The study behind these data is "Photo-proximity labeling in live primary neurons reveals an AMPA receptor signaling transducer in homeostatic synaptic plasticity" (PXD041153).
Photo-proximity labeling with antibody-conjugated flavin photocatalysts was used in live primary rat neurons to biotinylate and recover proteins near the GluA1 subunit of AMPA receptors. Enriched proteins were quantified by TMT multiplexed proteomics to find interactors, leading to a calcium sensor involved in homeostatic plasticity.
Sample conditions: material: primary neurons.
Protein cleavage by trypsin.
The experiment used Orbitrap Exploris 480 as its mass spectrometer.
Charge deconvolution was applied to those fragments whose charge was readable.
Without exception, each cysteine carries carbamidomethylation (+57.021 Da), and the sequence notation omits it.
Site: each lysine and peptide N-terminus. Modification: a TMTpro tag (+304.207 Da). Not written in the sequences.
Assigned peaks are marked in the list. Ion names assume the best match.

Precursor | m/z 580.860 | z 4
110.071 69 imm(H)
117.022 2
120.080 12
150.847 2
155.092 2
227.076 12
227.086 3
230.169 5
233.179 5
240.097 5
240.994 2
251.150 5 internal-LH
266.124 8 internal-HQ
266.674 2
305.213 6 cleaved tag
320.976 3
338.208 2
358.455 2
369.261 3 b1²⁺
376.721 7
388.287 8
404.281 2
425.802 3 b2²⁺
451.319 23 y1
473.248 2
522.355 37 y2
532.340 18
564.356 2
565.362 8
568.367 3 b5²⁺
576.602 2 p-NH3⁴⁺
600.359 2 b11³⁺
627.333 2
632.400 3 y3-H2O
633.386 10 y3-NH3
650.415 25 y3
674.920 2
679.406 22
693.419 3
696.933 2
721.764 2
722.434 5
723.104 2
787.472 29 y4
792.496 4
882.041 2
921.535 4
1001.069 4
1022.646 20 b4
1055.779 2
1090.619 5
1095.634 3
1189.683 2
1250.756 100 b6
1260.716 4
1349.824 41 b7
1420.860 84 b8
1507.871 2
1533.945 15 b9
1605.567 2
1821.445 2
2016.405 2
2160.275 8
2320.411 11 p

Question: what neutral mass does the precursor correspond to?
The m/z less the proton mass (1.00728), all multiplied by 4, is 2319.411 Da.

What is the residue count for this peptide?
A total of 13 residues.

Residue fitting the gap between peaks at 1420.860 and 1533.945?
The spacing of 113.085 matches leucine or isoleucine (L/I), whose residue mass is 113.084.

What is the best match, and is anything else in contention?
KLGDLDVALHQAK - near certain, 99%

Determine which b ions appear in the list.
b1, b2, b4, b5, b6, b7, b8, b9 and b11.

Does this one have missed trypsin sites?
Cleavage did not occur after K1; the total is 1.

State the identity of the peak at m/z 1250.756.
Peak m/z 1250.756 -> b6: the first 6 residues (KLGDLD), charge 1+.

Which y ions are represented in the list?
y1, y2, y3 and y4.